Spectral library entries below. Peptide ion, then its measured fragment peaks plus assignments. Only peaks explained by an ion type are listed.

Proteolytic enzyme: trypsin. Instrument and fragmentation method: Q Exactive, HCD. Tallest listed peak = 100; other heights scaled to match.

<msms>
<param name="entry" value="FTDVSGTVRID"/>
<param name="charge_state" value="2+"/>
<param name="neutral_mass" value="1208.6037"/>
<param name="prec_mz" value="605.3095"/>
<mz_array>86.096 120.081 159.113 187.108 215.103 217.082 221.128 231.113 249.124 316.150 346.139 364.150 403.231 435.224 463.224 502.296 603.344 660.367 729.385 730.380 747.399 828.451 846.467 961.494 1062.536</mz_array>
<intensity_array>31 97 5 16 5 7 45 18 25 5 34 42 6 9 4 5 8 36 4 5 100 4 23 46 7</intensity_array>
<ann>"immonium L/I" "immonium F" "int VS-CO" "int VS" "int DV" "int TD" "a2" "b2-H2O" "b2" "int TDV" "b3-H2O" "b3" "y3" "a4" "b4" "y4" "y5" "y6" "y7-H2O" "y7-NH3" "y7" "y8-H2O" "y8" "y9" "y10"</ann>
</msms>
Est. probability: 0.99